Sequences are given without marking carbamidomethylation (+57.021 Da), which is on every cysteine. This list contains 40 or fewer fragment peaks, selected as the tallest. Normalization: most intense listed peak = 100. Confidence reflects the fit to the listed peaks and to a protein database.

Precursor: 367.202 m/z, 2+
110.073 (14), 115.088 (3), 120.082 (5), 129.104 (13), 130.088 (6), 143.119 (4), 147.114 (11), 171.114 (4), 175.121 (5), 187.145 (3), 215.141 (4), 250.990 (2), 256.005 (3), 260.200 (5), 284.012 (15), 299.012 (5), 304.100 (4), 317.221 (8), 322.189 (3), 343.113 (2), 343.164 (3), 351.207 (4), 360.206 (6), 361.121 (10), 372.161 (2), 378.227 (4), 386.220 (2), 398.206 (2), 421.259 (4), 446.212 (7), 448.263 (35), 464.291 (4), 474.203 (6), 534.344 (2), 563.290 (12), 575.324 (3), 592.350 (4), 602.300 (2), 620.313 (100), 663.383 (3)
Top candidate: IGDMGLK (confidence 99%)
PTMs: none
Formula: C31H56N8O10S
Monoisotopic mass: 732.3840 Da
Intensity explained: 68%
Source protein: F-box and leucine-rich repeat protein 13 (FBXL13, Q8NEE6)
Species: Homo sapiens
Neutral mass: 732.389 Da
Order not fixed by the main ion series: none
Fragment assignments:
129.104	y1-H2O
130.088	y1-NH3
143.119	a2
147.114	y1
171.114	b2
260.200	y2
304.100	int(GDM)
317.221	y3
361.121	int(GDMG)
446.212	a5
448.263	y4
474.203	b5
563.290	y5
602.300	y6-H2O
620.313	y6

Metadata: In terms of species, the sample is from Homo sapiens. The digesting enzyme was trypsin. Frag. method: HCD.